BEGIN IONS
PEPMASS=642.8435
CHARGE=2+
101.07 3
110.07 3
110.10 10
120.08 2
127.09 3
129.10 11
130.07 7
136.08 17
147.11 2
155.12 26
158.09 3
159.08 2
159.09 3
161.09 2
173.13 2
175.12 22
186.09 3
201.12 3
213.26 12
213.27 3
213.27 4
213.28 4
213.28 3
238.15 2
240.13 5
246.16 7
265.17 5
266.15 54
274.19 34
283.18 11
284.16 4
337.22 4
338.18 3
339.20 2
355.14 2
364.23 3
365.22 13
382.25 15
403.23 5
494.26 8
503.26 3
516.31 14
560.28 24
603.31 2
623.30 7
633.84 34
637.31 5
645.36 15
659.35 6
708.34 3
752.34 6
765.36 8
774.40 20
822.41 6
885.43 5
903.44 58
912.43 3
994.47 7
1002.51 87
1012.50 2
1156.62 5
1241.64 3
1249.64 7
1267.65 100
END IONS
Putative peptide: unassigned
Precursor neutral mass: 1283.672 Da

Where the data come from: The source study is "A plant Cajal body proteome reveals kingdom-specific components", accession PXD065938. Sample origin: Nicotiana benthamiana. The sample: material: leaf; extract: streptavidin-enriched biotinylated proteins; treatment: biotin labelling; method: Q Exactive HF, top7; pooled peak list. The peptides result from digestion with trypsin. The peak lists were processed by MaxQuant, which moves fragments of known charge to their 1+ m/z.